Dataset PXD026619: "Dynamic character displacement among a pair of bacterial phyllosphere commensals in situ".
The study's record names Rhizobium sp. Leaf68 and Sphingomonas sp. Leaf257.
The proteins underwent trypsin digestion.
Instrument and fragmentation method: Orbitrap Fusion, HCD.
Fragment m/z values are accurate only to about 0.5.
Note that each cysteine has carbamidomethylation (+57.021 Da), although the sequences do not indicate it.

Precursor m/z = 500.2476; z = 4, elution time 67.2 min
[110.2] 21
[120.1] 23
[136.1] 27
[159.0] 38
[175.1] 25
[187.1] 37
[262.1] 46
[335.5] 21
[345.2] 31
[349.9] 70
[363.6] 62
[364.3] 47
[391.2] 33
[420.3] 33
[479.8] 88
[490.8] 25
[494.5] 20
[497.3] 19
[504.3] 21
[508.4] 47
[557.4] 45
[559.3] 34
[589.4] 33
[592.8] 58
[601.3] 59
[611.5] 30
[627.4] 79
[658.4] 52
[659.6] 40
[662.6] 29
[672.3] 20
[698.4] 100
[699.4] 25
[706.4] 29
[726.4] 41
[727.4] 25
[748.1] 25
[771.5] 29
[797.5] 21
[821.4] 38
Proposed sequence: ERLLDAVWGHDSDIESR
Posterior probability: 99%
Alternatives: n/a
PTMs: none; Formula: C85H132N26O30; Calculated mass: 1996.9603 Da; Matched intensity: 52%; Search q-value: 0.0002; Neutral mass: 1996.961 Da
Fragment ions: 110.2 (imm. H); 159.0 (imm. W); 175.1 (y1); 262.1 (y2); 349.9 (b6^2+); 391.2 (y3); 479.8 (y8^2+); 504.3 (y4); 508.4 (y9^2+); 589.4 (b10^2+); 601.3 (y10^2+); 627.4 (b5); 698.4 (b6); 699.4 (b6 isotope); 706.4 (y6); 748.1 (b13^2+); 797.5 (b7); 821.4 (y7)